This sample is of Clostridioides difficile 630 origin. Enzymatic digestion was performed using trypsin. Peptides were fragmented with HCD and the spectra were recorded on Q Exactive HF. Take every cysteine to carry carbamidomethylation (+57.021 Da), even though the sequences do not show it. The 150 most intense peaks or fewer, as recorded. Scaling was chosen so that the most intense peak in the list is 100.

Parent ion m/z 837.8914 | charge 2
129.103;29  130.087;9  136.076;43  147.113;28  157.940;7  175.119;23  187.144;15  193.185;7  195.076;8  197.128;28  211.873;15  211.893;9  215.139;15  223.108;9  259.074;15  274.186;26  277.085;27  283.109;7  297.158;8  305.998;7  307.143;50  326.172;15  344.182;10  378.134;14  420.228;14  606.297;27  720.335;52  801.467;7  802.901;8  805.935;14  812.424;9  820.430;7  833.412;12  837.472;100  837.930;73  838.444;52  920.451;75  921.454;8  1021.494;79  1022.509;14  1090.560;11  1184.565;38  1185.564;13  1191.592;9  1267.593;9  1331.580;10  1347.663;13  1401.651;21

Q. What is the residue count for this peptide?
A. Residues: 14.

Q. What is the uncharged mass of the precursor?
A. Computed: 1673.768 Da. Method: (m/z − 1.00728) × 2.

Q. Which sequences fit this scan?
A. ITEM(ox)YTSINGELCK
Assignment confidence: secure
Other possibilities: n/a

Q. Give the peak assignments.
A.
1021.494,y9
920.451,y8
720.335,y6
307.143,y2
136.076,imm. Y
1184.565,y10
129.103,y1-H2O
147.113,y1
197.128,b2-H2O
606.297,y5
277.085,int(EM(ox))
215.139,b2
259.074,int(EM(ox)-H2O)
187.144,a2
326.172,b3-H2O
420.228,y3
378.134,int(TEM(ox))
1185.564,y10 13C
833.412,y7
1331.580,y11
344.182,b3
130.087,y1-NH3
1267.593,y11-CH4SO
921.454,y8 13C

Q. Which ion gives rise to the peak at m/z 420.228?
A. m/z 420.228, ion y3, the last 3 residues (LCK), charge 1+.